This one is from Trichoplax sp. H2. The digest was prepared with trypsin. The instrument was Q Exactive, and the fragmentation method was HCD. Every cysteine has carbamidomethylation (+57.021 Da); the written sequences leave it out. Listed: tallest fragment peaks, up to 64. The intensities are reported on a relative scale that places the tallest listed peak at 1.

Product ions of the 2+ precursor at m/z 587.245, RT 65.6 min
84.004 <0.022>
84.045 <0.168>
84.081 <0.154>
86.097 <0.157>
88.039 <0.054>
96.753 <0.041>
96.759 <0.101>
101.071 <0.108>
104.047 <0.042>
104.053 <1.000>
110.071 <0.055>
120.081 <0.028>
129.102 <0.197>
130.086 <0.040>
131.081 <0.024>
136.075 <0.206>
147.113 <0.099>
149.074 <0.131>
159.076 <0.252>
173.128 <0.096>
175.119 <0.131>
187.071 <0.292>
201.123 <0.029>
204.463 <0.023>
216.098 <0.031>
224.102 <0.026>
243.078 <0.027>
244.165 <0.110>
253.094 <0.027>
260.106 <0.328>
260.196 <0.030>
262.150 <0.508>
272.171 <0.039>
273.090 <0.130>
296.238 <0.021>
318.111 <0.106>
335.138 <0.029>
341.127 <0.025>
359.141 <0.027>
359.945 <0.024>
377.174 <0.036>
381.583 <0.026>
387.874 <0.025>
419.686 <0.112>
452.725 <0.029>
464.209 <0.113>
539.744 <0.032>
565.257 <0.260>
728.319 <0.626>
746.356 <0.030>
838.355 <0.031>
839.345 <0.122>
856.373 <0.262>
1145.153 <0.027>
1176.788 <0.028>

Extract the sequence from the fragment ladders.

Neutral mass 1172.475 Da (precursor m/z 587.245, 2+).

y ions read from the C-terminal end; the starting point is water plus a proton (19.018):
y1 175.119: +156.101 = R
y2 262.150: +87.031 = S
y3 377.174: +115.024 = D
y4 464.209: +87.035 = S
y5 565.257: +101.048 = T
y6 728.319: +163.062 = Y
y7 856.373: +128.054 = Q
Interval from the last y ion to the full peptide (MH+): 317.11 = a gap consistent with M + W

We read the b series from the N-terminus, starting from a proton (1.007):
b? 187.071: +186.064 = a gap consistent with W, or A + D, or E + G
b? 318.111: +131.040 = M

These singly charged ions give only part of the sequence: [186.064 Da]MQYTSDSR.

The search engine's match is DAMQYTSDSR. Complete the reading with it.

The gap of 186.064 is DA, calculated 186.064.
Peptide mass: 1172.477 Da (calculated).

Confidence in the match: 99%
Marked peaks: y1 175.119; y2 262.150; y3 377.174; y4 464.209; y5 565.257; y6 728.319; y7 856.373; b2 187.071; b3 318.111; y7-17 839.345; y7-18(2+) 419.686; a1 88.039; a2 159.076; internal-MQ 260.106; imm(Q-17) 84.045; imm(Q) 101.071; imm(M) 104.053; imm(Y) 136.075